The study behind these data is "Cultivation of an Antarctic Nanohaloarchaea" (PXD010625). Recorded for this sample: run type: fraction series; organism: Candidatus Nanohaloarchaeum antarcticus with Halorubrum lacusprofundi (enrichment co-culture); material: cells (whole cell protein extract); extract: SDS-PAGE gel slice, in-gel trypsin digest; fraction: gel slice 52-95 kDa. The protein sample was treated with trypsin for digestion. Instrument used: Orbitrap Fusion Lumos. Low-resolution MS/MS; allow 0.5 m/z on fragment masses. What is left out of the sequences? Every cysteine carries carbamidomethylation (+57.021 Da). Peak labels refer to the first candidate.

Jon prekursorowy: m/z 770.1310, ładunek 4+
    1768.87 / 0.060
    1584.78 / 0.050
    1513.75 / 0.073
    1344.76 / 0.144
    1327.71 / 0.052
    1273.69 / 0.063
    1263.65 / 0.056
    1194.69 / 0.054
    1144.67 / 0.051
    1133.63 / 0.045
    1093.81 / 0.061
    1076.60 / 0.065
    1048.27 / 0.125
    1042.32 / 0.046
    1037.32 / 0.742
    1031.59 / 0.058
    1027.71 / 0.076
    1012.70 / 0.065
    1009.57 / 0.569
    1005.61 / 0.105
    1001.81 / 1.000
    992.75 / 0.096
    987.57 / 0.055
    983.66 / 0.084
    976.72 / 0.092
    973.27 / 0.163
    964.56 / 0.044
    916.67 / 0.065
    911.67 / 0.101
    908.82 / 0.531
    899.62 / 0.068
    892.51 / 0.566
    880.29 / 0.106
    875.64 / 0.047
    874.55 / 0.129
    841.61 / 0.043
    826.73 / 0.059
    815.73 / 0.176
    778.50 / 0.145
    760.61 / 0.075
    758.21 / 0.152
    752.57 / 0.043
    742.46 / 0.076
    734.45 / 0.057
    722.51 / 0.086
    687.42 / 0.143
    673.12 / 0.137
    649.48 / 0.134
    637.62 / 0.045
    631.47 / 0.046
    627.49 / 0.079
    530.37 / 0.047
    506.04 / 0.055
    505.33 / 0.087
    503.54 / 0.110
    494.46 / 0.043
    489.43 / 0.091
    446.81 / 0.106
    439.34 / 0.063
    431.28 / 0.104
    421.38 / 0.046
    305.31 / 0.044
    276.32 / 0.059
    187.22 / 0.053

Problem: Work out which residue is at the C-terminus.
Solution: K (lysine).

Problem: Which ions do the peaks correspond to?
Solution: {"y3": 305.31, "y5": 489.43, "y8": 760.61, "y9": 916.67, "y10": 1031.59, "y11": 1144.67, "y12": 1273.69, "y12(2+)": 637.62, "y13": 1344.76, "y13(2+)": 673.12, "y14(2+)": 722.51, "y15(2+)": 758.21, "y16(2+)": 815.73, "y17(2+)": 880.29, "y18(2+)": 908.82, "y19(2+)": 973.27, "y20(2+)": 1001.81, "y21(2+)": 1037.32, "y22(2+)": 1093.81, "y29(3+)": 983.66, "b4": 439.34, "b6": 649.48, "b7": 778.50, "b8": 892.51, "b8(2+)": 446.81, "b9": 1005.61, "b9(2+)": 503.54, "b10": 1076.60, "b11": 1133.63, "y8-H2O": 742.46, "y13-NH3": 1327.71, "y20-H2O(2+)": 992.75, "b4-H2O": 421.38, "b6-H2O": 631.47, "b8-H2O": 874.55, "b9-H2O": 987.57, "b8-H2O isotope": 875.64}

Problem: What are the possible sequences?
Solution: EHTAPIENLAGEGEDAVAEIDRVGDAIASK
Confidence: 99%

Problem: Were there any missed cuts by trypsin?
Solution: Cleavage did not occur after R22; the total is 1.

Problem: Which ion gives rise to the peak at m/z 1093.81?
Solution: You are looking at y22(2+) at m/z 1093.81, which corresponds to the last 22 residues (LAGEGEDAVAEIDRVGDAIASK), charge 2+.

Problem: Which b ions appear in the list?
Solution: b4, b6, b7, b8, b9, b10 and b11.

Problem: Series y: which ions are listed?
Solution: y3, y5, y8, y9, y10, y11, y12, y13, y14, y15, y16, y17, y18, y19, y20, y21, y22 and y29.